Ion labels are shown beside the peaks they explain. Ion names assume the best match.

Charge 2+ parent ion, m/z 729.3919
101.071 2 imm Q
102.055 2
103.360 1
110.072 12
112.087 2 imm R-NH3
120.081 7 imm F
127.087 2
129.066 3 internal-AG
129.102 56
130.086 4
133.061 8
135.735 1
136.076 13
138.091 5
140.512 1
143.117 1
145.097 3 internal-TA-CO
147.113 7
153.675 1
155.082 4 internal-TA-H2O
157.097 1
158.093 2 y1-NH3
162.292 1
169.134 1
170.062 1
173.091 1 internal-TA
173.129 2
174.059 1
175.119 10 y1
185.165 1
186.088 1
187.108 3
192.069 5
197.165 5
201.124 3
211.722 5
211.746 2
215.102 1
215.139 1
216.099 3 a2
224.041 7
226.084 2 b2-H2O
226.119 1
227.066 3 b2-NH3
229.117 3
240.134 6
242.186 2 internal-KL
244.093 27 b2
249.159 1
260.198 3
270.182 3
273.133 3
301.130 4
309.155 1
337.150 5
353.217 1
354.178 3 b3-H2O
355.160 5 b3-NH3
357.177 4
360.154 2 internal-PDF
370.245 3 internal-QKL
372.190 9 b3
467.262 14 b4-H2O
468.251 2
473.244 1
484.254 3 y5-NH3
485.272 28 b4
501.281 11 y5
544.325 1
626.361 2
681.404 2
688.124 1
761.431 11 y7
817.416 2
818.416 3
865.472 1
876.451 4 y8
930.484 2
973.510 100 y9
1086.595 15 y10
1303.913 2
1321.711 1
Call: DQKLPDFIPTAGR, probability 0.99
PTMs: none; Chemical formula: C65H104N18O20; Calculated monoisotopic mass: 1456.7674 Da; Mass error: +1.2 ppm; Share of listed intensity explained: 56%; Bonds covered: 7 of 12; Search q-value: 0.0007; Protein match: GTPase HflX (hflX, P94478); Residues: 323-335; Species: Bacillus subtilis

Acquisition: Source species: Bacillus subtilis subsp. subtilis str. 168. Experimental condition: strain: 168. The digestion used trypsin. Instrument used: Q Exactive.